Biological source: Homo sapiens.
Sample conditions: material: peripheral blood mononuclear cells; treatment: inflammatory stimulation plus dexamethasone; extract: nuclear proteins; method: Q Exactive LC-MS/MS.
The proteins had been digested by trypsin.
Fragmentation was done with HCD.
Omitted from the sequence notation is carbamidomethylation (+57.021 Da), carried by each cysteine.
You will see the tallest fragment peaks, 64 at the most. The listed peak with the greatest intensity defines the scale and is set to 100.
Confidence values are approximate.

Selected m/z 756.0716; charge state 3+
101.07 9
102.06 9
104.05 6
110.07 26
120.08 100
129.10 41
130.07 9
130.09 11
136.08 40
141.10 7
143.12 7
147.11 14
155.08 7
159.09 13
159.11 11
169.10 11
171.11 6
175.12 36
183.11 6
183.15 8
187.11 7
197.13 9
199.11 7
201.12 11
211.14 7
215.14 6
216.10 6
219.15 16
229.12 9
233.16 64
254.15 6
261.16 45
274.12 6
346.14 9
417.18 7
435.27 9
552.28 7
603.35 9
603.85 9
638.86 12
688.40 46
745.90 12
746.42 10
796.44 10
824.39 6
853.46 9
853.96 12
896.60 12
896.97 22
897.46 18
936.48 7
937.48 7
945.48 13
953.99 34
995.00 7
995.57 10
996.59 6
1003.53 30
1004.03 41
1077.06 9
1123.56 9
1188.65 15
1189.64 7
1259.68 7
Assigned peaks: 175.12 (y1 +R); 435.27 (y3 +FI); 603.35 (y9++); 638.86 (y10++ +A); 688.40 (y11++ +V); 745.90 (y12++ +D); 796.44 (y13++ +T); 853.46 (y14++ +N); 896.97 (y15++ +S); 953.99 (y16++ +N); 1003.53 (y17++ +V); 1077.06 (y18++ +F); 261.16 (b2 +IF); 1188.65 (y9-NH3); 1259.68 (y10-NH3); 945.48 (y16-NH3++); 995.00 (y17-NH3++); 233.16 (a2); 141.10 (internal AP-CO); 143.12 (internal VA-CO); 169.10 (internal AP); 171.11 (internal VA); 216.10 (internal NT); 417.18 (internal NSNT); 101.07 (Q immonium); 102.06 (E immonium); 120.08 (F immonium); 603.85 (y9++ isotope); 853.96 (y14++ isotope); 1004.03 (y17++ isotope)
Best hit: IFVNSNTDVAPFLRQEFIR
Probability: 99%
Other contenders: none found
Modified residues: none; Calculated monoisotopic mass: 2265.1906 Da; Precursor mass error: +1.0 ppm; Protein match: Probable ATP-dependent RNA helicase DDX27 (DDX27, Q96GQ7); Organism: Homo sapiens